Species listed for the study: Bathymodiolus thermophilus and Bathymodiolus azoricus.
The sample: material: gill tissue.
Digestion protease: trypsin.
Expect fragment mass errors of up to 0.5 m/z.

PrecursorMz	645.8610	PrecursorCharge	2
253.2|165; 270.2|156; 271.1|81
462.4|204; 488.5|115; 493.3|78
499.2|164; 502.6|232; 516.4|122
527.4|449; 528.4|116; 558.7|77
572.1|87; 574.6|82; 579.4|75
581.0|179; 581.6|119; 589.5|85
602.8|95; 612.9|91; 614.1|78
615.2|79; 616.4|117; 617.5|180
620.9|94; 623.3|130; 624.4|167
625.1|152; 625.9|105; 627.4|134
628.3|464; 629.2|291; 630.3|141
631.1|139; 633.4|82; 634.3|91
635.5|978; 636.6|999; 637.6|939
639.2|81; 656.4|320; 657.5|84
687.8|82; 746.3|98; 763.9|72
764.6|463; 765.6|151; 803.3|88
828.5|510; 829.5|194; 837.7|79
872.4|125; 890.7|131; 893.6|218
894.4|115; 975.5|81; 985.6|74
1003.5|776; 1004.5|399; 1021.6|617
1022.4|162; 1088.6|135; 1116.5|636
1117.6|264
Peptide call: LRQEEFSLIR
ID confidence: 99%
Alternatives: none
Monoisotopic mass: 1289.7092 Da
Precursor mass error: -1.3 ppm
Share of listed intensity explained: 48%
Cleavages seen: 8 of 9
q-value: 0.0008
Precursor neutral mass: 1289.707 Da
Order not fixed by the main ion series: S7-L8
Matched peaks:
488.5 y4+
635.5 y5+
764.6 y6+
893.6 y7+
1021.6 y8+
589.5 y9++
270.2 b2+
527.4 b4+
656.4 b5+
803.3 b6+
1003.5 b8+
558.7 b9++
253.2 b2-NH3+
872.4 b7-H2O+
985.6 b8-H2O+
493.3 b8-H2O++
636.6 precursor-H2O++
528.4 b4+ isotope
657.5 b5+ isotope
765.6 y6+ isotope
894.4 y7+ isotope
1004.5 b8+ isotope
1022.4 y8+ isotope